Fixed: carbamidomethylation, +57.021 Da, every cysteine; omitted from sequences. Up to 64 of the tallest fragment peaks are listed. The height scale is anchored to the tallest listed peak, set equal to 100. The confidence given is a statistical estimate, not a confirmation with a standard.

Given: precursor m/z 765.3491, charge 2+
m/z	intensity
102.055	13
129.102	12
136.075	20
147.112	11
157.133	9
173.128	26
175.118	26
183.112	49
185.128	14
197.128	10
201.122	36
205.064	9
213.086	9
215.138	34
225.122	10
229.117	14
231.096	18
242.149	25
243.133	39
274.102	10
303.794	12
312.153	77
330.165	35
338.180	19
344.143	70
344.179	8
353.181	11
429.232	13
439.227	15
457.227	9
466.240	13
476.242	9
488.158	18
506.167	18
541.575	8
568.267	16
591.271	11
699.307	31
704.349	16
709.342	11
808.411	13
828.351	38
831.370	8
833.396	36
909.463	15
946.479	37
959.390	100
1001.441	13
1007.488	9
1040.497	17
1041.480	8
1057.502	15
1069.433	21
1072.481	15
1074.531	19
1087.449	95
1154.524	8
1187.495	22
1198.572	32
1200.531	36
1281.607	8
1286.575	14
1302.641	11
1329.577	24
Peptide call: VTEIQMEMETYR - high, 99%
Modifications: none; Formula: C64H104N16O23S2; Calculated mass: 1528.6902 Da; Mass error: -4.3 ppm; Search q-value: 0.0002; Source protein: Major antigen-like (LOC116302482, A0A6P8ILJ0); Order not fixed by the main ion series: V1-T2
Labelled peaks:
y1 +R: 175.118
y2 +Y: 338.180
y3 +T: 439.227
y4 +E: 568.267
y5 +M: 699.307
y6 +E: 828.351
y7 +M: 959.390
y8 +Q: 1087.449
y9 +I: 1200.531
y10 +E: 1329.577
b2 +VT: 201.122
b3 +E: 330.165
y8-H2O: 1069.433
b2-H2O: 183.112
b3-H2O: 312.153
a2: 173.128
int. TE-H2O: 213.086
int. EI-CO: 215.138
int. EI-H2O: 225.122
int. TE: 231.096
int. IQ: 242.149
int. EI: 243.133
int. TEI: 344.179
immonium E: 102.055
immonium Y: 136.075

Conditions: Species: Actinia fragacea. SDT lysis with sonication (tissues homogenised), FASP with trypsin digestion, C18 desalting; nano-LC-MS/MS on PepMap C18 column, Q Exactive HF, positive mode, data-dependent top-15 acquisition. Sample details: extract: SDT buffer protein extract, trypsin digest. The digest was prepared with trypsin. Data were collected on Q Exactive HF.